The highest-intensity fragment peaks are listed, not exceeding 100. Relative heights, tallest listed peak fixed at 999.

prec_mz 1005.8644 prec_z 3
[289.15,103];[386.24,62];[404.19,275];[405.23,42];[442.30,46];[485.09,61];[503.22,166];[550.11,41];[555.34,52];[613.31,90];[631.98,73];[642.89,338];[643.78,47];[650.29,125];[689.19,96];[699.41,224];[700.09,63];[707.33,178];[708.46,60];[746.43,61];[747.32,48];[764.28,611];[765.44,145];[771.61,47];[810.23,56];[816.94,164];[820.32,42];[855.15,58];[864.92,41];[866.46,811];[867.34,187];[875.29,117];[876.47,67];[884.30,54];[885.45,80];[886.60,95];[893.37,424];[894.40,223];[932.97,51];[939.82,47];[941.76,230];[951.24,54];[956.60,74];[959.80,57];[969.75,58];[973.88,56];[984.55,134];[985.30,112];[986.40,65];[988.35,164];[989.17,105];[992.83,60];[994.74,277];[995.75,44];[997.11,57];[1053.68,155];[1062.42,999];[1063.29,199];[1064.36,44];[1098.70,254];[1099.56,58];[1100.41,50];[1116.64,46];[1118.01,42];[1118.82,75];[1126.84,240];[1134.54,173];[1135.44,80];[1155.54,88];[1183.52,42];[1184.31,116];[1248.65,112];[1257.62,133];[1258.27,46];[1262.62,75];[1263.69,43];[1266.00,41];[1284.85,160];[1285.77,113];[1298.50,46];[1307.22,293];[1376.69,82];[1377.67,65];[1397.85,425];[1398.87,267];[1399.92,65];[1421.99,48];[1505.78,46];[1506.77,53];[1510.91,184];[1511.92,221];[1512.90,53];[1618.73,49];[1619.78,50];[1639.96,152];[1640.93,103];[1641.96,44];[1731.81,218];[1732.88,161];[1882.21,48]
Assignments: y(3) 289.15; y(4) 404.19; y(4) isotope 405.23; b(2) 442.30; y(5) 503.22; b(3) 555.34; y(12)^2+ 631.98; b(9)^2+ 642.89; y(6) 650.29; y(13)^2+ or y(7)-H2O 689.19; b(10)^2+ 699.41; y(7) 707.33; y(7) isotope 708.46; y(8)-H2O 746.43; y(8) 764.28; y(8) isotope 765.44; y(16)^2+ 866.46; y(9)-H2O 875.29; y(9)-H2O isotope 876.47; b(6) 885.45; y(9) 893.37; y(9) isotope 894.40; b(14)^2+ 941.76; a(7) 956.60; b(7) 984.55; b(16)^2+ 1062.42; b(8) 1098.70; b(8) isotope 1099.56; b(17)^2+ 1126.84; y(11) 1134.54; y(11) isotope 1135.44; b(18)^2+ 1155.54; b(20)-H2O^2+ or b(20)-NH3^2+ 1248.65; b(20)^2+ 1257.62; y(12) 1262.62; y(12) isotope 1263.69; b(9) 1284.85; b(9) isotope 1285.77; y(13) 1376.69; y(13) isotope 1377.67; b(10) 1397.85; b(10) isotope 1398.87; y(14) 1505.78; y(14) isotope 1506.77; b(11) 1510.91; y(15) 1618.73; y(15) isotope 1619.78; b(12) 1639.96; b(12) isotope 1640.93; y(16) 1731.81; y(16) isotope 1732.88
ID: [TMT6plex]-VLLNTDVNWILENQQIEGGFVN[Deamidated]GGR
ID confidence: very likely
Alternative assignments: none found
Molecular formula: C131[13C]4H212N35[15N]O42; Monoisotopic mass: 3014.5664 Da; Error: +1.6 ppm; Explained intensity: 69%; Bond coverage: 18 of 24; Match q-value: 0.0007; Precursor neutral mass: 3014.571 Da; Stretches of unproven order: V1-L2, N4-D6, Q15-I16, G23-R25

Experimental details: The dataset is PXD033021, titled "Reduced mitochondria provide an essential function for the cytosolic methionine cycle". Species of origin: Paratrimastix pyriformis. The sample was digested using trypsin. These are CID spectra acquired on Orbitrap Fusion. Low-resolution MS/MS; allow 0.5 m/z on fragment masses.